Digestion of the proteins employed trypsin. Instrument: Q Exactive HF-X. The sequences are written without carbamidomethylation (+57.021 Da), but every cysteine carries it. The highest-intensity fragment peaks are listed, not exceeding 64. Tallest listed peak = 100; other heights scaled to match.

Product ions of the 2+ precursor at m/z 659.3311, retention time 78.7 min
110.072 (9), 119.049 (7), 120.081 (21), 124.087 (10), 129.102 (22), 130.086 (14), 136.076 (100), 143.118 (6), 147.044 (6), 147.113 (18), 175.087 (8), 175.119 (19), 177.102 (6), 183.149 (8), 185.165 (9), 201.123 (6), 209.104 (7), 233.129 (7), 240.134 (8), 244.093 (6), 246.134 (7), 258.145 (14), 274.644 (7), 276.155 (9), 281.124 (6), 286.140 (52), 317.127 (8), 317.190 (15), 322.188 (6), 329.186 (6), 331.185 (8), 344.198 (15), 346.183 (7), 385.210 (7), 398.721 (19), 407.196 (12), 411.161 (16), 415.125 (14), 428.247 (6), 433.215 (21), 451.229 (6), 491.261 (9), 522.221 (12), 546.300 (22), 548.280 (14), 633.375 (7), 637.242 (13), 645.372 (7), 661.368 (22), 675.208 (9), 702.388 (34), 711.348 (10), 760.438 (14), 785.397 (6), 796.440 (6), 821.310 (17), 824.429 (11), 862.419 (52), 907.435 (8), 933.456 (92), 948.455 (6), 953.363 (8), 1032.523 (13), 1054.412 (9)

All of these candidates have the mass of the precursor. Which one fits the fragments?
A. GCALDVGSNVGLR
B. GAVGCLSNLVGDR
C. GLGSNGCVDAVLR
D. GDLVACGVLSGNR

D (GDLVACGVLSGNR).

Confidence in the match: 0.99
Marked peaks:
933.46: y9
862.42: y8
286.14: b3
702.39: y7
546.30: y5
433.22: y4
175.12: y1
258.15: a3
1032.52: y10
317.13: CGV internal
385.21: b4
346.18: y3
645.37: y6